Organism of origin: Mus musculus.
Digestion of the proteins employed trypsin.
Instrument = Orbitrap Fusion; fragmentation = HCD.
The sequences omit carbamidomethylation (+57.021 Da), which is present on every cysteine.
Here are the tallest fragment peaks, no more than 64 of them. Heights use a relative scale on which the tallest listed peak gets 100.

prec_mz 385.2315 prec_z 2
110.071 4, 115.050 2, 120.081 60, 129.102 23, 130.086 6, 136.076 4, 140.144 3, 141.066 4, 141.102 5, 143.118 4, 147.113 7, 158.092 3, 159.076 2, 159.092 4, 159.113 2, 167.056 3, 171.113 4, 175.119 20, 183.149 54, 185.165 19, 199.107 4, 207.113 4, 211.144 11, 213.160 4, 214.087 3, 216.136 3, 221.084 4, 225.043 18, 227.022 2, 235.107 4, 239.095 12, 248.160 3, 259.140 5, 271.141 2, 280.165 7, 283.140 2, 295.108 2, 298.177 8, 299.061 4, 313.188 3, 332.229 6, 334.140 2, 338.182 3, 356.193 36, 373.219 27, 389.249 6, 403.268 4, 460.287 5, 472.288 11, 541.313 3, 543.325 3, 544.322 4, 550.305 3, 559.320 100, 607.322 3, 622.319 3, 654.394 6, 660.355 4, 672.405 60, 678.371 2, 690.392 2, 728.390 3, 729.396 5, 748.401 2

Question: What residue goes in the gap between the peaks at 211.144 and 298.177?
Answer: The observed gap, 87.033, agrees with the residue mass of serine (S), 87.032.

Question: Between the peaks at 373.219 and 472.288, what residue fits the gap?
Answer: Gap 99.069: valine (V), residue mass 99.068.

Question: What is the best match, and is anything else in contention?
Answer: PLSVPTR, probability 98%

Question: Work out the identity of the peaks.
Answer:
mz,ion
559.320,y5
672.405,y6
183.149,a2
356.193,y3-NH3
373.219,y3
175.119,y1
211.144,b2
472.288,y4
298.177,b3
280.165,y5^2+
654.394,y6-H2O
259.140,y2-NH3
199.107,internal PT
171.113,internal PT-CO
541.313,y5-H2O
158.092,y1-NH3

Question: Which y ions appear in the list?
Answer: y1, y3, y4, y5 and y6.

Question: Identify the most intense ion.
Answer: It is y5 at m/z 559.320: the last 5 residues (SVPTR), charge 1+.

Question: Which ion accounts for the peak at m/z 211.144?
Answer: The peak at m/z 211.144 belongs to b2, i.e. the first 2 residues (PL), charge 1+.